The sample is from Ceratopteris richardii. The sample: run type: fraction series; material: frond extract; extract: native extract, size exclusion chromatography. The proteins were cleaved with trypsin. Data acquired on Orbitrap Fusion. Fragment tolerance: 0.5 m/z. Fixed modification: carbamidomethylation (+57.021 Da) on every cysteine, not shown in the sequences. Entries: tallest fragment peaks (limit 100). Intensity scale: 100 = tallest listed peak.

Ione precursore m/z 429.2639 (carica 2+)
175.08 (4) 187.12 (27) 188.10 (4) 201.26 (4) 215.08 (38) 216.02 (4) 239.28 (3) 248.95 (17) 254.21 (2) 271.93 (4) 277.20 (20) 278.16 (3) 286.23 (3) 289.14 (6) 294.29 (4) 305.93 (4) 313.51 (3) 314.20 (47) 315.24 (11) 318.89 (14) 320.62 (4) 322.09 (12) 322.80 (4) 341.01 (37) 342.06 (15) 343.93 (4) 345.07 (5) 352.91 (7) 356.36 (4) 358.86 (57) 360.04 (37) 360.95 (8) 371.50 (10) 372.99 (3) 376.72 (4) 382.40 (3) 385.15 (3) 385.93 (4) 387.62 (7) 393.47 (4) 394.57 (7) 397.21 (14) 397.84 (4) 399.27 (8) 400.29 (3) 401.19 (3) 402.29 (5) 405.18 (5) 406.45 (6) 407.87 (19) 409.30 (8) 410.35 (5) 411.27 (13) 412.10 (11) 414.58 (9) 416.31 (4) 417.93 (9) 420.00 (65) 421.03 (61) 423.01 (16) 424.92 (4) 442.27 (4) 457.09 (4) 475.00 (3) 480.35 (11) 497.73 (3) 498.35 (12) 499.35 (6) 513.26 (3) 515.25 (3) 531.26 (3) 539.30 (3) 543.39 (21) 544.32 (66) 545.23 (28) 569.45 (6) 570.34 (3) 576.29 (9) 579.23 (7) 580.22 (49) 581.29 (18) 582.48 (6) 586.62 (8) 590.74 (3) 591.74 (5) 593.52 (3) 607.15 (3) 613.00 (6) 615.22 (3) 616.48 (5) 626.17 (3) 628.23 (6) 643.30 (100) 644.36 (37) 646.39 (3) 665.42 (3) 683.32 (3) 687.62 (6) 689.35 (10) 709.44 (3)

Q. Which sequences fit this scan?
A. TLVLAANR
Est. probability: 98%

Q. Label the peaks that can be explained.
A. [(175.08, "y1"), (289.14, "y2"), (544.32, "y5"), (643.30, "y6"), (322.09, "y6++"), (215.08, "b2"), (314.20, "b3"), (498.35, "b5"), (683.32, "b7"), (409.30, "b4-H2O"), (480.35, "b5-H2O"), (187.12, "a2"), (286.23, "a3"), (420.00, "precursor-H2O++"), (545.23, "y5 iso1"), (644.36, "y6 iso1")]

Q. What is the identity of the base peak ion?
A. The peak at m/z 643.30 belongs to y6, i.e. the last 6 residues (VLAANR), charge 1+.